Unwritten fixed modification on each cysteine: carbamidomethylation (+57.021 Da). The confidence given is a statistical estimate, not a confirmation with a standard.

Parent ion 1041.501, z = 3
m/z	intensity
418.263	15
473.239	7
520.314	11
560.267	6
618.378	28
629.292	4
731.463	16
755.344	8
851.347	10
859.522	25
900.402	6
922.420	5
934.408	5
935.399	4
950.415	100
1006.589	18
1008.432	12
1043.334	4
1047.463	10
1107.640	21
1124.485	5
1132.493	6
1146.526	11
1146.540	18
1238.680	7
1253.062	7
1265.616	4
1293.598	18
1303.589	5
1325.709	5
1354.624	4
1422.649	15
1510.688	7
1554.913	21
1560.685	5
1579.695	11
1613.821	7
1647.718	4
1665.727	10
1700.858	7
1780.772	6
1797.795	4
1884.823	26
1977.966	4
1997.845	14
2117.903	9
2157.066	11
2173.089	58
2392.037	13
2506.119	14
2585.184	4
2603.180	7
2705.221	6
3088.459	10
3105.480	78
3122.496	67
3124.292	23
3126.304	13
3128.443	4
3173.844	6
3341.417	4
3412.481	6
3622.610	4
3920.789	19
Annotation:
- 418.263: y4+
- 473.239: internal PVFE
- 560.267: internal PVFES
- 618.378: y6+
- 731.463: y7+
- 755.344: b13++
- 851.347: b7+
- 859.522: y8+
- 922.420: a8+
- 934.408: b17-NH3++
- 950.415: b8+
- 1006.589: y9+
- 1008.432: b18++
- 1047.463: b9+
- 1107.640: y10+
- 1132.493: b20++
- 1146.540: b10+
- 1238.680: y11+
- 1253.062: b22++
- 1265.616: a11+
- 1293.598: b11+
- 1325.709: y12+
- 1422.649: b12+
- 1579.695: b14-NH3+
- 1613.821: y15+
- 1665.727: b15-H2O+
- 1700.858: y16+
- 1780.772: b16-NH3+
- 1797.795: b16+
- 1884.823: b17+
- 1997.845: b18-H2O+
- 2173.089: y20+
- 2392.037: b21+
- 2705.221: b24+
- 3122.496: precursor+
Match: ACSRNDFVPVFESSSNSMTFQIVTGLTK (confident)
Molecular formula: C135H212N36O45S2; Theoretical neutral mass: 3121.4849 Da; Share of listed intensity explained: 66%; Backbone bonds with an ion: 15 of 27; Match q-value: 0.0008; Precursor neutral mass: 3121.481 Da; Order taken from the database: A1-F7, S14-N16, V23-T24, G25-K28

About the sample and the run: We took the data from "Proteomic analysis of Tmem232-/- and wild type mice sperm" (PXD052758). The sample comes from Mus musculus. Conditions of this sample: material: sperm from caudal epididymis; time: 8 weeks old; multiplexed genotypes: Tmem232 knockout and wild type. Digestion of the proteins employed trypsin. Spectrometer: timsTOF Pro. Multiply charged fragments may be listed at their singly charged m/z, since the data were charge-deconvoluted.